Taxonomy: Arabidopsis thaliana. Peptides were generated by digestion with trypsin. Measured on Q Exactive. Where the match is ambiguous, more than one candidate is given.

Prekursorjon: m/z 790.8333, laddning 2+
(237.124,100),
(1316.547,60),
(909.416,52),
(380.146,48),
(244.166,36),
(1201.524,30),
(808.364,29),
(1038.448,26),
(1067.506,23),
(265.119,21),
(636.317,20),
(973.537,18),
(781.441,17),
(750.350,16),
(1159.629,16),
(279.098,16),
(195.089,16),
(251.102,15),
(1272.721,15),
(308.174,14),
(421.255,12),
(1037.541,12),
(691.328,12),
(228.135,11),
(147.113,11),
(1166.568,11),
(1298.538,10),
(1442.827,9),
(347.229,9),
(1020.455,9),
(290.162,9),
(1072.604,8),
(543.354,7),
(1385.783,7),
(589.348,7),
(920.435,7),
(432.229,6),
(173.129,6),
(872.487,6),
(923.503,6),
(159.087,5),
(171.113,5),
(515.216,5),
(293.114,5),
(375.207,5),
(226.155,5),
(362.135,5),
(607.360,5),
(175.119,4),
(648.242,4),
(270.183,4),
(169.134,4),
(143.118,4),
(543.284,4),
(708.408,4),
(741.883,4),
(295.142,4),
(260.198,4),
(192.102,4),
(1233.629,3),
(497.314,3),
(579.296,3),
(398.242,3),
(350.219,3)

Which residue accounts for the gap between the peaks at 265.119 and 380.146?
That is a gap of 115.027, so it matches aspartate (D) (residue mass 115.027).

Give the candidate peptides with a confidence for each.
TYDYETGN(+0.98)GFGMPK
Match confidence: fairly confident, 90%
Other candidates: none in contention

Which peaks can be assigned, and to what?
237.124 [a(2)] | 1316.547 [y(12)] | 909.416 [y(9)] | 380.146 [b(3)] | 244.166 [y(2)] | 1201.524 [y(11)] | 808.364 [y(8)] | 265.119 [b(2)] | 636.317 [y(6)] | 279.098 [int YD] | 251.102 [int YD-CO] | 147.113 [y(1)] | 1298.538 [y(12)-H2O] | 1020.455 [y(10)-H2O] | 432.229 [y(4)] | 293.114 [int YE] | 375.207 [y(3)] | 226.155 [y(2)-H2O] | 362.135 [b(3)-H2O] | 579.296 [y(5)]

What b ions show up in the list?
b2 and b3.

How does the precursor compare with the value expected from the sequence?
Calculated m/z 790.8323 implies an error of +1.2 ppm.